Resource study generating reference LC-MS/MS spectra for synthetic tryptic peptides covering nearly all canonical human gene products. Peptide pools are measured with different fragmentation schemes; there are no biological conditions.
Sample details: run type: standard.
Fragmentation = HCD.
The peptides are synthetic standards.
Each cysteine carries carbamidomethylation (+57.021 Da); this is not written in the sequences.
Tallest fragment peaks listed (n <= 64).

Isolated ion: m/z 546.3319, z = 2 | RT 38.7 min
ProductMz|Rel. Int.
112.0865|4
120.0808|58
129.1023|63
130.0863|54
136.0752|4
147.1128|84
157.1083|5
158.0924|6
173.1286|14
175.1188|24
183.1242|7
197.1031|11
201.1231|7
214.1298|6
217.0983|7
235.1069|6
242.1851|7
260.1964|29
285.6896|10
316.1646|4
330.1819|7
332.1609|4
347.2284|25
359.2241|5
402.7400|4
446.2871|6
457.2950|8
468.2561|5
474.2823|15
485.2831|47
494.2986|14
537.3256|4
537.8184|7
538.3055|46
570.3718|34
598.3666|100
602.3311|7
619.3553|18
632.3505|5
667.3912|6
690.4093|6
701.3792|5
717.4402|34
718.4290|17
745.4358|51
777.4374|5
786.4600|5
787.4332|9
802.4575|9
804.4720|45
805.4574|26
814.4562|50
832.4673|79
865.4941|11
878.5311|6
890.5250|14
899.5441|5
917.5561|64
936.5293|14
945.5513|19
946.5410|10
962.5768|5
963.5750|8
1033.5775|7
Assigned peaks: 112.0865 -> imm R-NH3 | 120.0808 -> imm F | 129.1023 -> y1-H2O | 130.0863 -> y1-NH3 | 147.1128 -> y1 | 173.1286 -> internal SL-CO | 197.1031 -> b2-NH3 | 201.1231 -> internal SL | 214.1298 -> b2 | 217.0983 -> internal FS-H2O | 235.1069 -> internal FS | 242.1851 -> y2-H2O | 260.1964 -> y2 | 347.2284 -> y3 | 468.2561 -> b5-NH3 | 485.2831 -> b5 | 494.2986 -> y4 | 537.3256 -> parent-H2O^2+ | 537.8184 -> parent-NH3^2+ | 570.3718 -> a6 | 598.3666 -> b6 | 717.4402 -> a7 | 745.4358 -> b7 | 804.4720 -> a8 | 814.4562 -> b8-H2O | 832.4673 -> b8 | 878.5311 -> y8 | 917.5561 -> a9 | 945.5513 -> b9
Peptide: GRASLIFSLK (very strong, 99%)
Mods: none | Molecular formula: C50H86N14O13 | Matched intensity: 73% | Bond coverage: 6 of 9 | Observed mass: 1090.649 Da | Order taken from the database: G1-R2, A3-L5